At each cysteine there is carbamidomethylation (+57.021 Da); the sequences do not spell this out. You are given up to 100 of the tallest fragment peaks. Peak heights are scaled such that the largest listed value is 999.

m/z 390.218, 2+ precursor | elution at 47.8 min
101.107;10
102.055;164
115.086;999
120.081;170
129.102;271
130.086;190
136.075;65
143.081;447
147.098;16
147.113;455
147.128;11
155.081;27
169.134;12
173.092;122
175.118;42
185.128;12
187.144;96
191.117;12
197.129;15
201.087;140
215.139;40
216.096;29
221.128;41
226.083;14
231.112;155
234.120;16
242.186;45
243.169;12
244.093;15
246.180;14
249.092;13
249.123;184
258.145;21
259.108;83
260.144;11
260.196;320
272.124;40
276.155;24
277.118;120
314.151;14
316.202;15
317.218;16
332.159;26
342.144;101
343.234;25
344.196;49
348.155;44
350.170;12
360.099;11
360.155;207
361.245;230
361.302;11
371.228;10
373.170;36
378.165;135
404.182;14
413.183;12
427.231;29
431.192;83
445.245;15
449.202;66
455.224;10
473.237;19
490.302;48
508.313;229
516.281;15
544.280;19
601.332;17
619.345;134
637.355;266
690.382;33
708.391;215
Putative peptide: AAEFTLK
Confidence in the match: confident
Modified residues: none; Bond coverage: 6 of 6; Species: Vibrio anguillarum; Precursor neutral mass: 778.421 Da; Order not fixed by the main ion series: none
Annotated peaks: a2 (115.086) | y1 (147.113) | b2 (143.081) | y2 (260.196) | y1-18 (129.102) | y5 (637.355) | y3 (361.245) | y4 (508.313) | y6 (708.391) | int(EFT-18) (360.155) | y1-17 (130.086) | int(FT) (249.123) | Imm-F (120.081) | Imm-E (102.055) | int(FT-18) (231.112) | int(AE) (201.087) | int(EFT) (378.165) | y5-18 (619.345) | int(AE-28) (173.092) | int(EF) (277.118) | int(TL-28) (187.144) | int(EF-18) (259.108) | int(AEFT) (449.202) | y4-18 (490.302) | y2-18 (242.186) | int(AEF) (348.155) | int(FT-28) (221.128) | int(TL) (215.139) | b3 (272.124) | y6-18 (690.382) | y3-18 (343.234) | int(TL-18) (197.129) | y2-17 (243.169) | Imm-K (101.107)

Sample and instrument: The study covers Vibrio anguillarum and Elsinorevirus NO16. Conditions of this sample: strain: NO16; material: purified virions; extract: S-Trap trypsin digestion; genome: MH730557. The digesting enzyme was trypsin. Fragmentation: HCD; instrument: Orbitrap Exploris 240.